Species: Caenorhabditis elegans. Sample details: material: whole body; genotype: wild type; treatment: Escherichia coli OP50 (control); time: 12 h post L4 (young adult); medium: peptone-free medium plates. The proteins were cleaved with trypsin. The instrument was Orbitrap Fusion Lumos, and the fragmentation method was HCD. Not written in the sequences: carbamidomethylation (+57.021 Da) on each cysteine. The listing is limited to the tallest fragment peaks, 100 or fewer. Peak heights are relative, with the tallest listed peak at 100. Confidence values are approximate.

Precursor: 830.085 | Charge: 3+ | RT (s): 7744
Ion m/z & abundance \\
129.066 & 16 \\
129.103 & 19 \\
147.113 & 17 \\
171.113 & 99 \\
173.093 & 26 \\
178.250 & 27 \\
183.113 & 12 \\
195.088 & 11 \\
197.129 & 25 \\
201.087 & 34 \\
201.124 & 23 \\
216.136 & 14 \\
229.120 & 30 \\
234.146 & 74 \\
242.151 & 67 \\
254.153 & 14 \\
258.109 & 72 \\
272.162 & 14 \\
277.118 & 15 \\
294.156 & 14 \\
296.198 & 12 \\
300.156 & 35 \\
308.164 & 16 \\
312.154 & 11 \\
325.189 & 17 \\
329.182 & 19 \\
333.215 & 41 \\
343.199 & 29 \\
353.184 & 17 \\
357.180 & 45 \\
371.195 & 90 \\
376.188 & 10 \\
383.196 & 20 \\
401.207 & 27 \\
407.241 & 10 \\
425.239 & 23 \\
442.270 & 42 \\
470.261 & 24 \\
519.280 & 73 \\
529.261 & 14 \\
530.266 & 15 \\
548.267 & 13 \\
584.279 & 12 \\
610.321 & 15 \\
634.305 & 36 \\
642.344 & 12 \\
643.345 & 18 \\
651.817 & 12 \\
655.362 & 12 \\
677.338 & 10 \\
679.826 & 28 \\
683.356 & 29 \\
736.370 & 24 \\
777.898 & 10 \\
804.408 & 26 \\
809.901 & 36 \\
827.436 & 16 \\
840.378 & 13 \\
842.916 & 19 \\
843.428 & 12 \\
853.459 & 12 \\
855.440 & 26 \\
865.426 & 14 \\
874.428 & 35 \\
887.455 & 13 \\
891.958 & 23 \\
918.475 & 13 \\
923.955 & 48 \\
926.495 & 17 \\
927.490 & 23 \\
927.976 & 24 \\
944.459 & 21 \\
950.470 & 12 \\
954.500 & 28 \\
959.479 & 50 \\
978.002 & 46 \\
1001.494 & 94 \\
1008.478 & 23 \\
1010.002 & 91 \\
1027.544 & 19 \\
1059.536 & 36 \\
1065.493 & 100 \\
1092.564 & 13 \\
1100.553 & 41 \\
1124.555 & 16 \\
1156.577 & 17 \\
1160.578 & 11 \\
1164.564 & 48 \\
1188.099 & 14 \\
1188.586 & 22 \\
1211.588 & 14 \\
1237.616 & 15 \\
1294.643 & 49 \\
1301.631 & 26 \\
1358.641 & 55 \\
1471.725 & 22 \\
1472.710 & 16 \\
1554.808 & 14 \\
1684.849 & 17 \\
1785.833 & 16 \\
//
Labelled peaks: {"y1": 147.113, "y2": 234.146, "y3": 333.215, "y5": 519.280, "y6": 634.305, "y8": 804.408, "y10": 1008.478, "y11": 1065.493, "y12": 1164.564, "y13": 1301.631, "y14": 1358.641, "y14^2+": 679.826, "y15": 1471.725, "y15^2+": 736.370, "y16^2+": 809.901, "y17^2+": 874.428, "y18^2+": 923.955, "y19^2+": 959.479, "y20^2+": 1010.002, "y21^2+": 1059.536, "y24^2+": 1188.099, "b2": 171.113, "b3": 242.151, "b4": 371.195, "b5": 470.261, "b7": 642.344, "b17": 1684.849, "b17^2+": 842.916, "b19^2+": 927.976, "y1-H2O": 129.103, "y2-H2O": 216.136, "y9-CH4SO": 887.455, "y13-CH4SO": 1237.616, "y14-CH4SO": 1294.643, "y16-CH4SO": 1554.808, "y16-CH4SO^2+": 777.898, "y17-H2O^2+": 865.426, "y18-CH4SO^2+": 891.958, "y19-H2O^2+": 950.470, "y20-CH4SO^2+": 978.002, "y20-NH3^2+": 1001.494, "b4-H2O": 353.184, "a4": 343.199, "a5": 442.270, "GA internal": 129.066, "TA internal": 173.093, "VT-H2O internal": 183.113, "GH internal": 195.088, "AE internal": 201.087, "VT internal": 201.124, "EV internal": 229.120, "VTA-H2O internal": 254.153, "GAE internal": 258.109, "VTA internal": 272.162, "EF internal": 277.118, "GHV internal": 294.156, "AEV internal": 300.156, "GAEV internal": 357.180, "VEF internal": 376.188, "AEVT internal": 401.207, "LGHV internal": 407.241}
Ranking:
1) LGAEVTAVEFLGHVGGM(+15.99)GIDGEVSK 99%
Calculated monoisotopic mass: 2487.2315 Da
Share of listed intensity explained: 75%
Bond coverage: 21 of 24
Measured neutral mass: 2487.233 Da
Residues the ladder does not order: G16-M17, G18-I19, G21-E22